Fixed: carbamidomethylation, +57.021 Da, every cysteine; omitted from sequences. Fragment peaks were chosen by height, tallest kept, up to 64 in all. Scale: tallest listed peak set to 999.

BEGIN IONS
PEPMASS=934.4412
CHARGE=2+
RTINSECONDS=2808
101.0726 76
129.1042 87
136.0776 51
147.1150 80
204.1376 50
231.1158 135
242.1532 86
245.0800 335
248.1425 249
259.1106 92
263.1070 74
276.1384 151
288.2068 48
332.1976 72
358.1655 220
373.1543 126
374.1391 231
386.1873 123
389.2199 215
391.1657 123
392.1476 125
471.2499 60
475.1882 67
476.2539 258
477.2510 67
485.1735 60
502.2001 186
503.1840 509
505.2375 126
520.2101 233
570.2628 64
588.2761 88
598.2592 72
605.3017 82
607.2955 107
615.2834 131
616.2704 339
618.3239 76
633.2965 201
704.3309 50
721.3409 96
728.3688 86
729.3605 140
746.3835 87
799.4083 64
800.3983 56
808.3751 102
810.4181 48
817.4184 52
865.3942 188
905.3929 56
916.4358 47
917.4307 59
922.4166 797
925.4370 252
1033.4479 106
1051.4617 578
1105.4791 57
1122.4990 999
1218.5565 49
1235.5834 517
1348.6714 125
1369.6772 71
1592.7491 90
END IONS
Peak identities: {"147.1150": "y1", "332.1976": "y3", "389.2199": "y4", "476.2539": "y5", "607.2955": "y6", "721.3409": "y7", "808.3751": "y8", "865.3942": "y9", "922.4166": "y10", "1051.4617": "y11", "1122.4990": "y12", "1235.5834": "y13", "1348.6714": "y14", "1592.7491": "y16", "276.1384": "b2", "391.1657": "b3", "520.2101": "b4", "633.2965": "b5", "746.3835": "b6", "817.4184": "b7", "129.1042": "y1-H2O", "905.3929": "y10-NH3", "1033.4479": "y11-H2O", "1105.4791": "y12-NH3", "1218.5565": "y13-NH3", "259.1106": "b2-NH3", "373.1543": "b3-H2O", "374.1391": "b3-NH3", "502.2001": "b4-H2O", "503.1840": "b4-NH3", "615.2834": "b5-H2O", "616.2704": "b5-NH3", "728.3688": "b6-H2O", "729.3605": "b6-NH3", "799.4083": "b7-H2O", "800.3983": "b7-NH3", "101.0726": "a1", "248.1425": "a2", "605.3017": "a5", "925.4370": "p-H2O++", "245.0800": "internal DE", "263.1070": "internal FD", "358.1655": "internal DEL", "392.1476": "internal FDE", "471.2499": "internal DELL", "505.2375": "internal FDEL"}
Shortlist:
  QFDELLAEGGSNMSGGQK (confidence 0.99)
Modified residues: none
Calculated monoisotopic mass: 1866.8418 Da
Precursor error: +13.9 ppm
Share of listed intensity explained: 88%
Cleavages seen: 15 of 17
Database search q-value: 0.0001
Organism: Carnobacterium maltaromaticum
Order taken from the database: Q1-F2, G16-Q17

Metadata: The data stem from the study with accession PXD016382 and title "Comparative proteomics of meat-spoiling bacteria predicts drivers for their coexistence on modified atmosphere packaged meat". Sample conditions: material: bacterial cells; medium: meat simulation medium; time: exponential growth phase. Enzyme: trypsin. Tandem mass spectra were obtained on Q Exactive HF-X by means of HCD fragmentation.